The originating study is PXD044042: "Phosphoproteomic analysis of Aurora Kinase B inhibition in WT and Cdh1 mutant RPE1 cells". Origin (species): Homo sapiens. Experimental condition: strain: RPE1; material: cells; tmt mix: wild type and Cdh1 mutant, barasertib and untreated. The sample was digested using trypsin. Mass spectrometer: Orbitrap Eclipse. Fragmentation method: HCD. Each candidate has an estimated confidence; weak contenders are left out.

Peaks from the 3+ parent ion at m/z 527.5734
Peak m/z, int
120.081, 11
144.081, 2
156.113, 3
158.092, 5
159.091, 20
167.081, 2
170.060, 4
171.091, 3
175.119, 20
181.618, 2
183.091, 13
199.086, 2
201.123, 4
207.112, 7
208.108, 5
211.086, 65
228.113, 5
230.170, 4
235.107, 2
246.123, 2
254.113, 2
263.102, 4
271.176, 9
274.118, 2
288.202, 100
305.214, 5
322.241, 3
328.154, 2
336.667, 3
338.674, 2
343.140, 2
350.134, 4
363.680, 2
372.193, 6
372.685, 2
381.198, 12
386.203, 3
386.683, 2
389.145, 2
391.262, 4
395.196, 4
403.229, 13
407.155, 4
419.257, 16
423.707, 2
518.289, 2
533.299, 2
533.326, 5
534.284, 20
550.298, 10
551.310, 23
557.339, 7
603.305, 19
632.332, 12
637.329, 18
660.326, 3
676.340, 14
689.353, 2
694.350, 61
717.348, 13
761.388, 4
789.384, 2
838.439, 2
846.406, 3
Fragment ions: imm F (120.081) | y1-NH3+ (158.092) | imm W (159.091) | y1+ (175.119) | int SF-CO (207.112) | int SF (235.107) | int FD (263.102) | y2-NH3+ (271.176) | y2+ (288.202) | cleaved tag (305.214) | y6-H2O++ (338.674) | int SFD (350.134) | y3-NH3+ (386.203) | a1+ (391.262) | y3+ (403.229) | int GSFD (407.155) | b1+ (419.257) | b2+ (534.284) | y4+ (550.298) | b3-H3PO4+ (603.305) | y5+ (637.329) | y6-H2O+ (676.340) | y6+ (694.350) | b4-H3PO4+ (789.384) | b5-H3PO4+ (846.406)
First choice: [+304.2071]-NDS[+79.9663]WGSFDLR - 99%
Modified residues: a TMTpro tag on the N-terminus and phosphorylation on S3 | Chemical formula: C60[13C]7H99N16[15N]2O24P | Theoretical neutral mass: 1579.6993 Da | Matched intensity: 61% | Cleavages seen: 8 of 9 | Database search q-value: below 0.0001 | Protein: FMR1-interacting protein NUFIP2 (NUFIP2, Q7Z417) | Protein positions: 650-659 | Stretches of unproven order: S3-W4